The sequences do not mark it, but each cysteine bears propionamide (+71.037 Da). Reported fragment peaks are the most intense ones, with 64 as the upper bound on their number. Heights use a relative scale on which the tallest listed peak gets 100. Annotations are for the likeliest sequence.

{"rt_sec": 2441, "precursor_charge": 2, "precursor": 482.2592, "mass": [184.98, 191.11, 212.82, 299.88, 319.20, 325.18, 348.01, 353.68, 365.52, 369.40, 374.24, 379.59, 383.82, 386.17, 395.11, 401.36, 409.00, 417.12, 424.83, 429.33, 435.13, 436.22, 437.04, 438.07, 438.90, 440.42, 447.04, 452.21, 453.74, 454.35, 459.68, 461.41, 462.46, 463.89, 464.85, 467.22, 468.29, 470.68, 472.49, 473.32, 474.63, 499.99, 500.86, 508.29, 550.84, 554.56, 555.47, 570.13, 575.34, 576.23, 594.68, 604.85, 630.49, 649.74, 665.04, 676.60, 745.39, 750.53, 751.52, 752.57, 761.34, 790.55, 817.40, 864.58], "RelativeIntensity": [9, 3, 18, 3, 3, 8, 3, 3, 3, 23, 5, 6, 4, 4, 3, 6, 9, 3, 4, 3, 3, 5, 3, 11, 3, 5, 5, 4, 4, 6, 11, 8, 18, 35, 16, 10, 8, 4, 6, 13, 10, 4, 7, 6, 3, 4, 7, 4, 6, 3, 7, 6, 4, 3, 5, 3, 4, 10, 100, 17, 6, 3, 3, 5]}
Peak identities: 409.00 y3, 508.29 y4, 751.52 y6, 864.58 y7, 555.47 b5, 817.40 b7, 438.07 b4-H2O, 184.98 a2, 473.32 precursor-H2O^2, 438.90 b4-H2O isotope, 752.57 y6 isotope
Leading candidate: VINEVFDK
Confidence in the match: 0.98
Formula: C44H70N10O14
Calculated monoisotopic mass: 962.5073 Da
Precursor mass error: -3.6 ppm
Matched intensity: 34%
Source protein: V-type ATP synthase subunit E (CPZ25_003365, A0A4P9C4W3)
Position in protein: 81-88
Organism: Eubacterium maltosivorans
Observed mass: 962.504 Da

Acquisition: This one is from Eubacterium maltosivorans. Proteolysis was carried out with trypsin. Measured on LTQ Orbitrap (CID). Fragments were measured at unit resolution, so match them within 0.5 m/z.